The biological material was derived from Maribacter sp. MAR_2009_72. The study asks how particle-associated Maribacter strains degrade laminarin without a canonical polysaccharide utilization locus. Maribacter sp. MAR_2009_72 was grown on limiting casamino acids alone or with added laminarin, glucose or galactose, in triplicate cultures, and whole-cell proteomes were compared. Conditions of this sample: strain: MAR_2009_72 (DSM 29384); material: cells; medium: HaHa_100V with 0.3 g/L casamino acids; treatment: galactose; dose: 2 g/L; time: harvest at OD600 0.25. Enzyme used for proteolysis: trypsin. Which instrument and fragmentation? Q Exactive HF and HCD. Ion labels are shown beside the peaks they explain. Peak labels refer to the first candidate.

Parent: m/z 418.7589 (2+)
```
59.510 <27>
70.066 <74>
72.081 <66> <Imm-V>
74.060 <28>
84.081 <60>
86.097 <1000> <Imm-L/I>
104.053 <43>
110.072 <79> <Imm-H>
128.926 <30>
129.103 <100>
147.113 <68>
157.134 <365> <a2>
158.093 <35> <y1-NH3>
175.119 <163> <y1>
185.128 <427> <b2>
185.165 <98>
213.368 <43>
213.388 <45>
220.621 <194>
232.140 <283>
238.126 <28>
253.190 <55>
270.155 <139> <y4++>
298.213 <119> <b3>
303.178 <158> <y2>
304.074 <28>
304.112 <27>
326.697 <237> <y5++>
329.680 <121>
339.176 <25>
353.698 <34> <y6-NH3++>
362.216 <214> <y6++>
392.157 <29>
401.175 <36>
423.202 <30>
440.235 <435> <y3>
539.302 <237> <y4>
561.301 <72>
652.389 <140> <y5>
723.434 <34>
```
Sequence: LALVHQR
Conf.: confident, 99%
PTMs: none | Chemical formula: C37H65N13O9 | Intensity explained: 71% | Measured neutral mass: 835.503 Da | Order taken from the database: none